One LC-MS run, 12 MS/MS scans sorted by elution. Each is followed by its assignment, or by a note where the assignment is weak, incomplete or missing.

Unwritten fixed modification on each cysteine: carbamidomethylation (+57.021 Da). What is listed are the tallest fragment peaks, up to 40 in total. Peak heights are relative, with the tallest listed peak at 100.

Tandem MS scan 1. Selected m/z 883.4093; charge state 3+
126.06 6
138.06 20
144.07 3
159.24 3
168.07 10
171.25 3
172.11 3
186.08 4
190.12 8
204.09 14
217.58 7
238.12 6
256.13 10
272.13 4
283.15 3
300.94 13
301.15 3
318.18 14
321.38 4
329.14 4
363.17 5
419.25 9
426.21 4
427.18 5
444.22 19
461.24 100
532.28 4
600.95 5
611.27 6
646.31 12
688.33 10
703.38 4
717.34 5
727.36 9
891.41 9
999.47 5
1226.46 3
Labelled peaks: no assignments
Suggested sequence: no reliable match
Observed mass: 2647.206 Da

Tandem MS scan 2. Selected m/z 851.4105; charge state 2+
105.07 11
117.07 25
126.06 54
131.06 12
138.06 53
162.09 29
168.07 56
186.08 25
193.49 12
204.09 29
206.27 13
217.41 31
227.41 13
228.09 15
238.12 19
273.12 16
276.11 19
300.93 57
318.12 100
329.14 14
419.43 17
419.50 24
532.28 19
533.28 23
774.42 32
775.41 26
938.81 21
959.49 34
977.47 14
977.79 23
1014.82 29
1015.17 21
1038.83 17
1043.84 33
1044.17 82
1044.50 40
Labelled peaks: no assignments
Suggested sequence: unknown
Observed mass: 1700.806 Da

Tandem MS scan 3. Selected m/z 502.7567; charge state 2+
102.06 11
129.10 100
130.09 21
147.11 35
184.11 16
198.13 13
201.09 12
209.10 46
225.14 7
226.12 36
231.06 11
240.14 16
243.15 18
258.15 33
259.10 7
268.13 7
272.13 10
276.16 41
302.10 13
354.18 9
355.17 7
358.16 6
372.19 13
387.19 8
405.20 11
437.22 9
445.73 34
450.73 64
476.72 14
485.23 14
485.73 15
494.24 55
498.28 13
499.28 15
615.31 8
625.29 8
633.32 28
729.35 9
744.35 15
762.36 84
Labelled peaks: 147.11 -> y1 +K; 276.16 -> y2 +E; 405.20 -> y3 +E; 633.32 -> y5 +ID; 762.36 -> y6 +E; 445.73 -> y7++ +K; 243.15 -> b2 +NK; 372.19 -> b3 +E; 729.35 -> b6 +IDE; 129.10 -> y1-H2O; 130.09 -> y1-NH3; 258.15 -> y2-H2O; 615.31 -> y5-H2O; 744.35 -> y6-H2O; 437.22 -> y7-NH3++; 225.14 -> b2-H2O; 226.12 -> b2-NH3; 354.18 -> b3-H2O; 355.17 -> b3-NH3; 494.24 -> precursor-NH3++; 259.10 -> int(EE); 358.16 -> int(EID); 102.06 -> immonium E
Suggested sequence: NKEIDEEK [75%] / another sequence or form [25%]
Observed mass: 1003.499 Da

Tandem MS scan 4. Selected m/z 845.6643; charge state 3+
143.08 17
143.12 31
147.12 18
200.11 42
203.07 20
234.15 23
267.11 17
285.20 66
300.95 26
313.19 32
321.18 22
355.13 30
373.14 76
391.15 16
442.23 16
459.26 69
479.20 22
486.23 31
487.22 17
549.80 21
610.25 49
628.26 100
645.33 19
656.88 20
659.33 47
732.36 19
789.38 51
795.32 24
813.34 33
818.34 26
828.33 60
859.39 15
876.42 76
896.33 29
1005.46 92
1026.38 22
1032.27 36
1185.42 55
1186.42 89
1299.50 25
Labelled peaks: no assignments
Suggested sequence: none found
Observed mass: 2533.971 Da

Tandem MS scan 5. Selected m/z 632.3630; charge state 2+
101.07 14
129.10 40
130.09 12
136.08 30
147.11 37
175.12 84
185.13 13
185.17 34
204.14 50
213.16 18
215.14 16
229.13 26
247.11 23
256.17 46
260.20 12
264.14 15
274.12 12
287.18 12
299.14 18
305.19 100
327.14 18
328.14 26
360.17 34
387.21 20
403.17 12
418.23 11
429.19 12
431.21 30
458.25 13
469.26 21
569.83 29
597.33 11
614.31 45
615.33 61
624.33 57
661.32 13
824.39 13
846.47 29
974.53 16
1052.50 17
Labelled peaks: no assignments
Suggested sequence: unidentified
Observed mass: 1262.711 Da

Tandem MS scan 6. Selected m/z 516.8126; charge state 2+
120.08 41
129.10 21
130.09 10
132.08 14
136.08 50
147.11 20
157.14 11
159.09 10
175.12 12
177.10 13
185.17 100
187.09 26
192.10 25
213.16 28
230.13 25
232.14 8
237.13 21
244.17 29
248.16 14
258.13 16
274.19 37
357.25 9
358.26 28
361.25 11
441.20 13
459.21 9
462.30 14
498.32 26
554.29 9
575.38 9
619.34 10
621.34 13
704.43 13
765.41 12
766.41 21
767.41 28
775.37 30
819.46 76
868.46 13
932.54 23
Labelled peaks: no assignments
Suggested sequence: unknown
Observed mass: 1031.611 Da

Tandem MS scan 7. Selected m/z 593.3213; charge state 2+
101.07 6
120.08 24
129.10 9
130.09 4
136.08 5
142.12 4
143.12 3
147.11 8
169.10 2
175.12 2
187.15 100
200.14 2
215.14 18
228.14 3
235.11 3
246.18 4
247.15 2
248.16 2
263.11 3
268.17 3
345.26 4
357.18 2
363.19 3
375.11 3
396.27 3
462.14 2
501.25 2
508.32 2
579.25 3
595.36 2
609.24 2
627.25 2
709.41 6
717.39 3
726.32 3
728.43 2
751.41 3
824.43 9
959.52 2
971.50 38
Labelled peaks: 147.11 -> y1 +K; 246.18 -> y2 +V; 345.26 -> y3 +V; 508.32 -> y4 +Y; 824.43 -> y7 +DNS; 971.50 -> y8 +F; 215.14 -> b2 +TI; 129.10 -> y1-H2O; 130.09 -> y1-NH3; 187.15 -> a2; 235.11 -> int(FD-CO); 263.11 -> int(FD); 120.08 -> immonium F; 136.08 -> immonium Y
Suggested sequence: TIFDNSYVVK [95%]
Source protein: Ribonuclease Z (rnz, A0A2R8A0D5)
Species: Carnobacterium divergens
Observed mass: 1184.628 Da
Order not fixed by the main ion series: T1-I2, D4-S6

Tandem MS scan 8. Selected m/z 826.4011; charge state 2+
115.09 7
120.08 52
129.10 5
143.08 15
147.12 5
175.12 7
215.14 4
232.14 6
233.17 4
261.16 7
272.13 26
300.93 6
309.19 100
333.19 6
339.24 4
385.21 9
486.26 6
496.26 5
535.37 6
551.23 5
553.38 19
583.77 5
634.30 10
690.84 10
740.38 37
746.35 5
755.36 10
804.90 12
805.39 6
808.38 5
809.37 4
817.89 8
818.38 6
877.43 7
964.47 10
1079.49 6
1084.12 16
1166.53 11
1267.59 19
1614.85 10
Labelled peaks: no assignments
Suggested sequence: none found
Observed mass: 1650.788 Da

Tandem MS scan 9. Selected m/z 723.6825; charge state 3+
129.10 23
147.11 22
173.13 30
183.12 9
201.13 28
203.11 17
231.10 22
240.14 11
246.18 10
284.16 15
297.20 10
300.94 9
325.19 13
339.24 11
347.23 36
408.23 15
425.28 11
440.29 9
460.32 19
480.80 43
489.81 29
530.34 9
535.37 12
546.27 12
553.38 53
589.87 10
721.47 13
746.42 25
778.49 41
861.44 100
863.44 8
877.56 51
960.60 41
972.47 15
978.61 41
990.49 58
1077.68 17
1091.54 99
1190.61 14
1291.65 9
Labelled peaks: no assignments
Suggested sequence: not identified
Observed mass: 2168.026 Da

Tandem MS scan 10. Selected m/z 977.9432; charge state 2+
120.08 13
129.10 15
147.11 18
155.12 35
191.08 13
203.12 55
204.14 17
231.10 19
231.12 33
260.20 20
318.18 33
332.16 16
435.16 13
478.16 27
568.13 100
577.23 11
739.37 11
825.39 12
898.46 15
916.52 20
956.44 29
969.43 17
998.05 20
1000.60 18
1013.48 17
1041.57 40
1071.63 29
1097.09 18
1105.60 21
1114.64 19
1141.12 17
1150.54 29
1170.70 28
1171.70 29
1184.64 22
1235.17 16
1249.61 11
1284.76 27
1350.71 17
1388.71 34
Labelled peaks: no assignments
Suggested sequence: no confident match
Observed mass: 1953.872 Da

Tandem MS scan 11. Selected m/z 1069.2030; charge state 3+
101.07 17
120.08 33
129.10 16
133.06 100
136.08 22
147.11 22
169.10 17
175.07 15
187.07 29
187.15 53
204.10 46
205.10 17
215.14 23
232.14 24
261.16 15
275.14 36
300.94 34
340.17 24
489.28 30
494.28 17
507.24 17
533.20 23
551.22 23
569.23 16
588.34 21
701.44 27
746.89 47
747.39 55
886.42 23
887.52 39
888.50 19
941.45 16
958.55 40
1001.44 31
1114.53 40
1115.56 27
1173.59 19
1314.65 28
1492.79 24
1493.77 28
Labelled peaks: no assignments
Suggested sequence: unknown
Observed mass: 3204.587 Da

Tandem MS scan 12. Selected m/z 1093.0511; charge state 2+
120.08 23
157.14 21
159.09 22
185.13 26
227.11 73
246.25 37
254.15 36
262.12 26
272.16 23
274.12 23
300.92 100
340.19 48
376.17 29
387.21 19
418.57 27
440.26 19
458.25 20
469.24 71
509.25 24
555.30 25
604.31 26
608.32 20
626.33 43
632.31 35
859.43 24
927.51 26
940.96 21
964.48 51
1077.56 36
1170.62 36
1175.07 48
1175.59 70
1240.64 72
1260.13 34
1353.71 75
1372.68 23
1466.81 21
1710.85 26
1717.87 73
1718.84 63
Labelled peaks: 964.48 -> y8; 1077.56 -> y9 +I; 1240.64 -> y10 +Y; 1353.71 -> y11 +L; 1466.81 -> y12 +I; 1710.85 -> y14 +DE; 262.12 -> b2 +FN; 376.17 -> b3 +N; 120.08 -> immonium F
Suggested sequence: FNNVDEILYIDLFDEGLR [90%]
Source protein: Uncharacterized protein (CKN69_03105, A0A5F0MG72)
Species: Carnobacterium divergens
Observed mass: 2184.088 Da
Order not fixed by the main ion series: F1-N2, D5-E6, D11-R18

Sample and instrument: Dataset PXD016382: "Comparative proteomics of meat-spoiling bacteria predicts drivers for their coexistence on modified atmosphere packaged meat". Cells lysed in 8 M urea by bead beating, reduced (DTT), alkylated (chloroacetamide), trypsin digested, desalted; nanoLC C18 50 min gradient on Q Exactive HF-X, DDA, HCD, positive mode, label-free quantification. Recorded for this sample: material: bacterial cells; medium: meat simulation medium; time: exponential growth phase. Proteins were digested with trypsin. The instrument was Q Exactive HF-X, and the fragmentation method was HCD.